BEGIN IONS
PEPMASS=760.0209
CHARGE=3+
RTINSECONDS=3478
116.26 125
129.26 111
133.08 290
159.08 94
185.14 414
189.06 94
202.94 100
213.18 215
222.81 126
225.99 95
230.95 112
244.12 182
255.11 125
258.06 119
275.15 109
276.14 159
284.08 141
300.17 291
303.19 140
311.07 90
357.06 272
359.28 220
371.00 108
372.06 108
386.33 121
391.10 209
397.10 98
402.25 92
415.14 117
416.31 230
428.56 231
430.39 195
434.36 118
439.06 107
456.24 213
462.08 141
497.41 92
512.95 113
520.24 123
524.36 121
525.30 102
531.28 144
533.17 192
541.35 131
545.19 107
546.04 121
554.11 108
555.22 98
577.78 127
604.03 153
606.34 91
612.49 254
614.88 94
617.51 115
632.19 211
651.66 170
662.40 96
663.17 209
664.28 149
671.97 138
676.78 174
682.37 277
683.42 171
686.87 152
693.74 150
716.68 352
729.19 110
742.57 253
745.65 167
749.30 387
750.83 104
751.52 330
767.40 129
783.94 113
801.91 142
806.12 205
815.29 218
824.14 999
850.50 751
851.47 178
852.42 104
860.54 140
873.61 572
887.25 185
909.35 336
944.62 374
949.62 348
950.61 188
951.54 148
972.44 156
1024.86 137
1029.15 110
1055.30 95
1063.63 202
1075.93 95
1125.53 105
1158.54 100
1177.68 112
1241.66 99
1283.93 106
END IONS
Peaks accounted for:
275.15: y2
1063.63: y9
767.40: y13^2
824.14: y14^2
873.61: y15^2
909.35: y16^2
944.62: y17^2
230.95: b2
391.10: b3
462.08: b4
533.17: b5
632.19: b6
Proposed sequence: DDC(cam)AAVLQQTLDEEKATDQK (near certain)
Modifications: carbamidomethylation on C3; Monoisotopic mass: 2277.0431 Da; Explained intensity: 20%; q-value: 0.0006; Protein: Ferritin-like domain-containing protein (BK022_08380, A0A1S1P6T4); Precursor neutral mass: 2277.041 Da; Residues whose order the peaks leave open: Q8-L11, D12-D18, Q19-K20

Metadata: The specimen is from Methylorubrum extorquens PA1. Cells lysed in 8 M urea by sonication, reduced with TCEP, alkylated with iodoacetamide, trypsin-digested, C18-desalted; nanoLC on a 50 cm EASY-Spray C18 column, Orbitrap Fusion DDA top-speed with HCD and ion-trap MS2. Sample details: strain: PA1; material: bacterial cells; setting: in planta (Arabidopsis thaliana phyllosphere). Proteins were digested with trypsin. Mass spectrometer: Orbitrap Fusion. Fragmentation method: HCD. The fragment scans are low resolution (about ±0.5 m/z).